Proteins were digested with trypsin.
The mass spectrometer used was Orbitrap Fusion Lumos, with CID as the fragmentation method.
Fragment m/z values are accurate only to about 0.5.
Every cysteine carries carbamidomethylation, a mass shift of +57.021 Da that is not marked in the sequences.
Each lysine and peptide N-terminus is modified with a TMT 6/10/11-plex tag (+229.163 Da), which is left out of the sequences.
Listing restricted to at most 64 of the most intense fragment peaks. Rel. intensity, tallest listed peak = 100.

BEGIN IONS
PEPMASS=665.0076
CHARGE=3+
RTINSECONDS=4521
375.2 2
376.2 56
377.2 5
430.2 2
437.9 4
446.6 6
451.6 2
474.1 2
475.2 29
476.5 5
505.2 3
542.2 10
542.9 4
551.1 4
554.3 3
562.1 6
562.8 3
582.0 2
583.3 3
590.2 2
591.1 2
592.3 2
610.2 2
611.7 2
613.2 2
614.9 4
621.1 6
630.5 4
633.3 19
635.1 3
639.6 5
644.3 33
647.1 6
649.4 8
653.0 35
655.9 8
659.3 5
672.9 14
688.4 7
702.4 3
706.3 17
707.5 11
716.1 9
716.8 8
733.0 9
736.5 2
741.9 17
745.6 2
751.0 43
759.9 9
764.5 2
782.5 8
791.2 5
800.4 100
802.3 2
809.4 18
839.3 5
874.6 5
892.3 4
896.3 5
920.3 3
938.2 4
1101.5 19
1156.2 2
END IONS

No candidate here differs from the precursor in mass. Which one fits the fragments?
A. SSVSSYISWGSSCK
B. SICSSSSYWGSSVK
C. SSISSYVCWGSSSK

Answer: B

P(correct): 99%
Peak assignments: y1 at 376.2 | y2 at 475.2 | y4 at 649.4 | y5 at 706.3 | y6 at 892.3 | y11^2 at 702.4 | y12^2 at 782.5 | b2 at 430.2 | b3 at 590.2 | b5 at 764.5 | b8 at 1101.5 | b9^2 at 644.3 | b10^2 at 672.9 | b11^2 at 716.1 | b12^2 at 759.9 | b13^2 at 809.4 | y5-18 at 688.4 | b8-18^2 at 542.2 | b12-18^2 at 751.0 | b13-18^2 at 800.4 | y1 isotope at 377.2